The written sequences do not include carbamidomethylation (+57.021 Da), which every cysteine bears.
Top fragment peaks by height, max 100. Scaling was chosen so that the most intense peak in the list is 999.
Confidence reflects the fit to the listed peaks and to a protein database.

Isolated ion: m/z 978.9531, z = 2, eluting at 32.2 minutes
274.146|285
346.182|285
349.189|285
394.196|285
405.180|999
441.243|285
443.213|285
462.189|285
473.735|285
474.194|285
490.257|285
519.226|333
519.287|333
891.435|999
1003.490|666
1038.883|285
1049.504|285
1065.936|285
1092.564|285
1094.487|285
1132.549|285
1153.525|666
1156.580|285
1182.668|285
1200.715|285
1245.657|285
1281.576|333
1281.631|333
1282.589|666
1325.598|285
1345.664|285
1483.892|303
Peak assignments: 891.435 = y9; 1281.576 = y12; 1153.525 = b11; 1325.598 = b13; 474.194 = b5-H2O; 405.180 = int. FGEA
Top candidate: ASFGEALQDFSTAAAMDPK (60%)
Measured neutral mass: 1955.892 Da

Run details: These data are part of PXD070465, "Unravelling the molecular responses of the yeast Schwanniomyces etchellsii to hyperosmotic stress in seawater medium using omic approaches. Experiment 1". Experimental condition: organism: Schwanniomyces etchellsii; strain: CECT 11406; material: yeast cells. Proteins were digested with trypsin. Acquisition instrument: TripleTOF 6600+.